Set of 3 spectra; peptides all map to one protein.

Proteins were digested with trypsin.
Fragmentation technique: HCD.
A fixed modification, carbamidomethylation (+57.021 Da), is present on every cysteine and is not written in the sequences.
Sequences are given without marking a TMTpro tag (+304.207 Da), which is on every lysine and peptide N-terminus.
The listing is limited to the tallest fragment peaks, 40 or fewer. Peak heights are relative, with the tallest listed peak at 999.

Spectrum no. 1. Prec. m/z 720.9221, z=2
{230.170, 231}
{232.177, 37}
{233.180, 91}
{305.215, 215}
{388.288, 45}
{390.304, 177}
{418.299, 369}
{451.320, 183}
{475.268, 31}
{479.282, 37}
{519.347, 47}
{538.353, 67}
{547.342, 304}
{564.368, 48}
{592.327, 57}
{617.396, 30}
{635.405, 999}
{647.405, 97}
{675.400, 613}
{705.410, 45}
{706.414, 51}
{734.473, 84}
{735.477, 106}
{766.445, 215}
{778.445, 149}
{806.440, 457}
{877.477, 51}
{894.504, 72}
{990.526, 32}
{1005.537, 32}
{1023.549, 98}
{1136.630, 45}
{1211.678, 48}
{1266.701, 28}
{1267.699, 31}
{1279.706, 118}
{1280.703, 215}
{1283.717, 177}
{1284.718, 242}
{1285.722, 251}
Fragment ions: 451.320 [y1], 538.353 [y2], 635.405 [y3], 766.445 [y4], 894.504 [y5], 1023.549 [y6], 418.299 [b1], 547.342 [b2], 675.400 [b3], 806.440 [b4], 990.526 [b6], 617.396 [y3-H2O], 877.477 [y5-NH3], 1005.537 [y6-H2O], 390.304 [a1], 519.347 [a2], 647.405 [a3], 778.445 [a4], 305.215 [cleaved tag]
Leading candidate: LEQMPSK, probability 0.99

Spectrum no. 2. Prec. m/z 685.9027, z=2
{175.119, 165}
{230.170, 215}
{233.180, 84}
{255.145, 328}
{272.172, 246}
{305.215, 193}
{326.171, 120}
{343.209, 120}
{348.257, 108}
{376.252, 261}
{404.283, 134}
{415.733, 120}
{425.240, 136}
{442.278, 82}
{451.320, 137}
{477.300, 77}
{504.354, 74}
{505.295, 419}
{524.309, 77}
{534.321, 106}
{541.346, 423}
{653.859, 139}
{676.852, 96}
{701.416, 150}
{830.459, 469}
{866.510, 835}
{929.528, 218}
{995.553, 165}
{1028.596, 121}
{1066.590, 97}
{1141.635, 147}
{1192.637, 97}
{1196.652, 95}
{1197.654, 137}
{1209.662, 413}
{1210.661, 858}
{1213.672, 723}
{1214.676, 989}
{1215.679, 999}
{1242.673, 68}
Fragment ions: 175.119 [y1], 272.172 [y2], 343.209 [y3], 442.278 [y4], 541.346 [y5], 866.510 [y8], 995.553 [y9], 376.252 [b1], 505.295 [b2], 701.416 [b4], 830.459 [b5], 929.528 [b6], 1028.596 [b7], 255.145 [y2-NH3], 348.257 [a1], 477.300 [a2], 326.171 [internal EPV], 425.240 [internal PVEV], 524.309 [internal PVEVV], 305.215 [cleaved tag]
Leading candidate: AEPVEVVAPR, probability 0.99

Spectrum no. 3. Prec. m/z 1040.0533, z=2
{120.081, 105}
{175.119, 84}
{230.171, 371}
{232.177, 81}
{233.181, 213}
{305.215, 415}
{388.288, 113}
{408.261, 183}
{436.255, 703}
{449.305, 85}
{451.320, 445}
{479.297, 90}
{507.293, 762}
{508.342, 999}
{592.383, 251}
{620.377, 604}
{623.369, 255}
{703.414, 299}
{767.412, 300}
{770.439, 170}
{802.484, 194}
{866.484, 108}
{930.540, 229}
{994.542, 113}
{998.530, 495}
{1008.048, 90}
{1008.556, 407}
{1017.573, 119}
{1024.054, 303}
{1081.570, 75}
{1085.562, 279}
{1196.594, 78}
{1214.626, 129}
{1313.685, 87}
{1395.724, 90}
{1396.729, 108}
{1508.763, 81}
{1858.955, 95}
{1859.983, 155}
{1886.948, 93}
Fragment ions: 451.320 [y1], 508.342 [y2], 623.369 [y3], 770.439 [y4], 998.530 [y6], 1085.562 [y7], 436.255 [b1], 507.293 [b2], 620.377 [b3], 767.412 [b4], 866.484 [b5], 994.542 [b6], 1081.570 [b7], 1196.594 [y8-NH3], 1395.724 [y10-CH4SO], 703.414 [b4-CH4SO], 802.484 [b5-CH4SO], 930.540 [b6-CH4SO], 1017.573 [b7-CH4SO], 408.261 [a1], 479.297 [a2], 592.383 [a3], 1008.048 [p-CH4SO++], 120.081 [imm(F)], 305.215 [cleaved tag], 1396.729 [y10-CH4SO 13C]
Leading candidate: MAIM[Oxidation]VQSPMFDGK, probability 0.99

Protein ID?
Poly [ADP-ribose] polymerase 1 (PARP1, P09874, Homo sapiens).

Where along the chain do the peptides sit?
MAIMVQSPMFDGK (35-47), AEPVEVVAPR (487-496), LEQMPSK (601-607).

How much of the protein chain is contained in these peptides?
30 of its 1014 residues (3%).